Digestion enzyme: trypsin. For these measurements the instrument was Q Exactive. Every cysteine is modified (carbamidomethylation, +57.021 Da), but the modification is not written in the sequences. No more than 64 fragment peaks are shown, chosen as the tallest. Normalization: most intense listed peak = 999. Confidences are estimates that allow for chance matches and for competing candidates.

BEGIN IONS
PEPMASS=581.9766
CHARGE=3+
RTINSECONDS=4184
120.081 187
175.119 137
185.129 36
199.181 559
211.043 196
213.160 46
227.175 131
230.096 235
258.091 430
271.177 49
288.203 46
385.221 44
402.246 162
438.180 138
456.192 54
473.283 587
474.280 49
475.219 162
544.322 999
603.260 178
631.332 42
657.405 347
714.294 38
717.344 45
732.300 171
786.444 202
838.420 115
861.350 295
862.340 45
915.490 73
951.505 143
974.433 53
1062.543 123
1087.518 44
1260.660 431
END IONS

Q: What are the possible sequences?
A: IIPCPTFEELAANIR
Assignment confidence: high

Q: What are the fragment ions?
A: 175.12 y1; 288.20 y2; 402.25 y3; 473.28 y4; 544.32 y5; 657.41 y6; 786.44 y7; 915.49 y8; 1260.66 y11; 227.18 b2; 1087.52 b9; 271.18 y2-NH3; 385.22 y3-NH3; 199.18 a2; 185.13 internal LA; 230.10 internal PC-CO; 258.09 internal PC; 456.19 internal PCPT; 475.22 internal PTFE; 603.26 internal PCPTF; 717.34 internal PTFEEL; 732.30 internal PCPTFE; 120.08 imm F

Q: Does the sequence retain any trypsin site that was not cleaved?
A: No, none.